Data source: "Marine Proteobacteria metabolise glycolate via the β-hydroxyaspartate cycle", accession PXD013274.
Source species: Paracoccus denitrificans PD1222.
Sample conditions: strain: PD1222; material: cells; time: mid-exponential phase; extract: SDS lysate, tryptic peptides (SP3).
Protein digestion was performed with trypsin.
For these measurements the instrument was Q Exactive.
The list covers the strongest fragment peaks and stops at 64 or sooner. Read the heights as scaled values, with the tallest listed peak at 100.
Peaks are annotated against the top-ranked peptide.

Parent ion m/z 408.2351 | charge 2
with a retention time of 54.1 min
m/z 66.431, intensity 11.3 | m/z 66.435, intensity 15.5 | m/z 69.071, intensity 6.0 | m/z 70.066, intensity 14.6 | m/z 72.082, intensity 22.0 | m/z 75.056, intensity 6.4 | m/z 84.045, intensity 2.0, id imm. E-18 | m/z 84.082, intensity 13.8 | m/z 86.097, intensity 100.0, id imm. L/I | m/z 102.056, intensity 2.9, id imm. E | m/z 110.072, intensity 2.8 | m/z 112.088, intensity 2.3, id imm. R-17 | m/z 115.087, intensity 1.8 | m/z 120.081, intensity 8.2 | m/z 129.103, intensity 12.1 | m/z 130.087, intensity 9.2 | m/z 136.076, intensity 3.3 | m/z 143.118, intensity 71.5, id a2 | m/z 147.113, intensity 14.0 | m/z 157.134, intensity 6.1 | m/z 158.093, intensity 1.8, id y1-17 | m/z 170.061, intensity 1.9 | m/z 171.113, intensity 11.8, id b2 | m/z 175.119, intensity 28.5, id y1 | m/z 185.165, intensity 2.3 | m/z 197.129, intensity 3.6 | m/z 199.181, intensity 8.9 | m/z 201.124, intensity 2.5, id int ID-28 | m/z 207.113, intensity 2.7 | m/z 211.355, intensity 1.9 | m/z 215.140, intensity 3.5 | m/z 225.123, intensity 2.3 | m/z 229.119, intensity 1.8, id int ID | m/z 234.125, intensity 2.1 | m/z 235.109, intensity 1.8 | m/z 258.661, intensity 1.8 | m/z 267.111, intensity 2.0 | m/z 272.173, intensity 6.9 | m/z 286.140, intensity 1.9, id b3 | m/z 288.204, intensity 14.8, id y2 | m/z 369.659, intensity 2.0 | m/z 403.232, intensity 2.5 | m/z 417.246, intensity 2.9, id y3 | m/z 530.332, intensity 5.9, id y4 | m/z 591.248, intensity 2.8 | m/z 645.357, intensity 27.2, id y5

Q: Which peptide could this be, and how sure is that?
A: GIDLEIR
Match confidence: 95%

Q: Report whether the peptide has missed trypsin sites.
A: Missed sites: 0.